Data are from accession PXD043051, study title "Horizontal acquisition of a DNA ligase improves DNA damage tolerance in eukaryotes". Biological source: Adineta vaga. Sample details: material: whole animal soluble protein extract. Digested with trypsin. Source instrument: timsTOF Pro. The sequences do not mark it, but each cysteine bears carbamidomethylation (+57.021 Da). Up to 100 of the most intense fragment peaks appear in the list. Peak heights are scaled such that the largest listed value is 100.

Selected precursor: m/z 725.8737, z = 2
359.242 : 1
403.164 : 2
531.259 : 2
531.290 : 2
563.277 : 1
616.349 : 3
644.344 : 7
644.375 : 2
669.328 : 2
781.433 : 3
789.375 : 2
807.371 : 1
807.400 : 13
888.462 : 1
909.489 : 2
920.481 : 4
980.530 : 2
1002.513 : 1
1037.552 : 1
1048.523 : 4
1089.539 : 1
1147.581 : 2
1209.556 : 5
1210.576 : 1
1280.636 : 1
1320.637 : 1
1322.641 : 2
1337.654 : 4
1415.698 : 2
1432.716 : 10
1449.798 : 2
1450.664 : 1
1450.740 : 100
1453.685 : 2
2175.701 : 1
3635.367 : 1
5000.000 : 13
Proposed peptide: KICELPFNSTNK
P(correct): 50%
Next best: KICEIPFNSTNK, probability 50%
The sequence fits with Ile and with Leu.
Neutral mass: 1449.733 Da
Labelled peaks for the leading candidate: 531.259 -> b4, 563.277 -> y5, 616.349 -> a5, 644.344 -> b5, 807.400 -> y7, 888.462 -> b7, 920.481 -> y8, 1002.513 -> b8, 1089.539 -> b9, 1209.556 -> y10, 1322.641 -> y11, 1450.740 -> parent
Looks chimeric with: IGNEGAQHLGDALR [z=2] - 359.242 -> y3, 531.290 -> y5, 644.375 -> y6, 781.433 -> y7, 807.371 -> b8, 909.489 -> y8, 980.530 -> y9, 1037.552 -> y10, 1280.636 -> y12, 1337.654 -> y13